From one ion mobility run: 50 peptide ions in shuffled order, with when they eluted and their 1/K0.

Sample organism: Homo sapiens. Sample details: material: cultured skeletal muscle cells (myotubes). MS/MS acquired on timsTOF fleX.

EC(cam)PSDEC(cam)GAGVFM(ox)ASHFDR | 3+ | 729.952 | 22.5 min | 0.921
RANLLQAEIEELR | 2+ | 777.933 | 31.5 min | 0.975
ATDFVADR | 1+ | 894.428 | 12.0 min | 1.237
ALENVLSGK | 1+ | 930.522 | 19.6 min | 1.263
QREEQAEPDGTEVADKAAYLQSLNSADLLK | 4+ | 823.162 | 34.8 min | 0.965
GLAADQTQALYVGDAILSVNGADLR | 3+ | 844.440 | 50.4 min | 0.992
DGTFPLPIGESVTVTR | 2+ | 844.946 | 43.6 min | 0.981
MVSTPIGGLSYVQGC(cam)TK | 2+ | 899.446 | 31.5 min | 1.009
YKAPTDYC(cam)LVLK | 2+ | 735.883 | 24.9 min | 0.927
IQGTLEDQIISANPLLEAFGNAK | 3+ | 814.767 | 57.1 min | 0.968
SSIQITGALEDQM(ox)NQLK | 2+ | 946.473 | 28.8 min | 1.094
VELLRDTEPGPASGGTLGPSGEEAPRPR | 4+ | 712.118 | 23.5 min | 0.923
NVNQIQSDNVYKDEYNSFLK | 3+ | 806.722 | 28.8 min | 0.881
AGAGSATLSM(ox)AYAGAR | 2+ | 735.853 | 16.3 min | 0.905
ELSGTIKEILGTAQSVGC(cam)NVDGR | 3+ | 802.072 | 45.3 min | 0.859
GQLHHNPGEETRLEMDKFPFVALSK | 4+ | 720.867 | 30.7 min | 0.870
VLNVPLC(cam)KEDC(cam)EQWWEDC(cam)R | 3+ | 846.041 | 33.7 min | 0.861
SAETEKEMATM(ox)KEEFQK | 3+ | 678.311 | 10.2 min | 0.858
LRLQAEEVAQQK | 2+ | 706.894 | 14.2 min | 0.933
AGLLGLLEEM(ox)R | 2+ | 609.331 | 40.4 min | 0.860
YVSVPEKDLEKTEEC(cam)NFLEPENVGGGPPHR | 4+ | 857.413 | 28.1 min | 0.933
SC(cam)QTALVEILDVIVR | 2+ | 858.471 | 60.3 min | 0.984
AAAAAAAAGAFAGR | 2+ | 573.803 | 17.1 min | 0.883
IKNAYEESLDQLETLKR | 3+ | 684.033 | 27.8 min | 0.858
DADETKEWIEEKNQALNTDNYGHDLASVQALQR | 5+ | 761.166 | 33.7 min | 0.885
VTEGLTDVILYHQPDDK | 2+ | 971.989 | 31.0 min | 1.082
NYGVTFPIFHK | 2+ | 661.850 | 32.3 min | 0.890
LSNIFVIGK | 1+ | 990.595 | 31.8 min | 1.276
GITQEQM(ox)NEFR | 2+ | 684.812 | 13.4 min | 0.891
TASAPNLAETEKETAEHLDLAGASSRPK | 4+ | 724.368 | 26.9 min | 0.892
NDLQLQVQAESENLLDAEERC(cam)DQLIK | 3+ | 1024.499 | 43.9 min | 0.975
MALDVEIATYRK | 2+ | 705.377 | 26.4 min | 0.929
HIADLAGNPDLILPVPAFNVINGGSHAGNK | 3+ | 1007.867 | 48.4 min | 1.005
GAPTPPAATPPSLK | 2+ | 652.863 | 20.4 min | 0.876
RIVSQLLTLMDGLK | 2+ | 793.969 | 45.3 min | 1.010
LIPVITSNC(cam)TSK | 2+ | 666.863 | 23.7 min | 0.904
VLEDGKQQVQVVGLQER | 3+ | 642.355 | 21.1 min | 0.859
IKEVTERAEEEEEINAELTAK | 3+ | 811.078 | 21.1 min | 0.877
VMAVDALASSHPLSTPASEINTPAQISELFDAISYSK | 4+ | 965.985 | 57.2 min | 0.901
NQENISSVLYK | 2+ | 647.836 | 22.5 min | 0.870
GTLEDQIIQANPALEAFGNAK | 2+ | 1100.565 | 46.6 min | 1.127
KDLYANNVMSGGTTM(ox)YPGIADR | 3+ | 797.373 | 25.8 min | 0.859
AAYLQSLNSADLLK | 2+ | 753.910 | 35.5 min | 0.953
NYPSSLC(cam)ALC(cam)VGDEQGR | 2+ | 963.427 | 28.5 min | 1.017
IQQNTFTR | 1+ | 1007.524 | 9.8 min | 1.269
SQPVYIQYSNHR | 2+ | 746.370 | 14.2 min | 0.939
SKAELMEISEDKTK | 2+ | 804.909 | 12.6 min | 0.961
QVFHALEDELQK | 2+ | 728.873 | 24.2 min | 0.929
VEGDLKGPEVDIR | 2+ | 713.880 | 19.6 min | 0.923
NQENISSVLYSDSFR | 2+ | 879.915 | 33.1 min | 0.980